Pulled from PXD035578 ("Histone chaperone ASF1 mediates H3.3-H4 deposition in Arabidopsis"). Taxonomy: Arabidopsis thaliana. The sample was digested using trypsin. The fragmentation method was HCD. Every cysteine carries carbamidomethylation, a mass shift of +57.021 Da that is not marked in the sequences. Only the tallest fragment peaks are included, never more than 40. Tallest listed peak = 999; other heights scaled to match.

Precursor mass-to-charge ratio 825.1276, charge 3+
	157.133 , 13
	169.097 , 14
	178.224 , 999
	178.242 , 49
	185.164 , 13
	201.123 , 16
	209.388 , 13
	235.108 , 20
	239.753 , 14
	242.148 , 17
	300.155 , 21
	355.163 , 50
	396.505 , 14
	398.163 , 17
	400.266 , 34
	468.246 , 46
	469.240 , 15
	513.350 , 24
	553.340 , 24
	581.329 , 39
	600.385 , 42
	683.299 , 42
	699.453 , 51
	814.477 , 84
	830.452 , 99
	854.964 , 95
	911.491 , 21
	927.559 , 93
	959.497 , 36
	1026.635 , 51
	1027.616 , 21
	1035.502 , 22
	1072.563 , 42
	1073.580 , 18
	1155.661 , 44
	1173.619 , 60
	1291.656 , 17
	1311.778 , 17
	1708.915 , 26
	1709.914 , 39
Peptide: LAPAGELLPGNEGVEVIDVSIPRK
Reliability: 90%
Alternative assignments: n/a
Modifications: none
Chemical formula: C110H185N29O35
Calculated monoisotopic mass: 2472.3588 Da
Mass error: +0.9 ppm
Matched intensity: 33%
Backbone bonds with an ion: 11 of 23
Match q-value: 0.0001
Neutral mass: 2472.361 Da
Residues the ladder does not order: L1-L7, P9-E12, G13-V14, P22-K24
Peaks accounted for: y_3 = 400.27, y_4 = 513.35, y_5 = 600.39, y_6 = 699.45, y_7 = 814.48, y_8 = 927.56, y_9 = 1026.64, y_10 = 1155.66, y_12 = 1311.78, y_16 = 1708.92, y_16^2 = 854.96, y_17^2 = 911.49, a_2 = 157.13, internal-GEL = 300.16, internal-PAGE = 355.16, internal-PAGEL = 468.25, internal-PAGELL = 581.33, y_16+i = 1709.91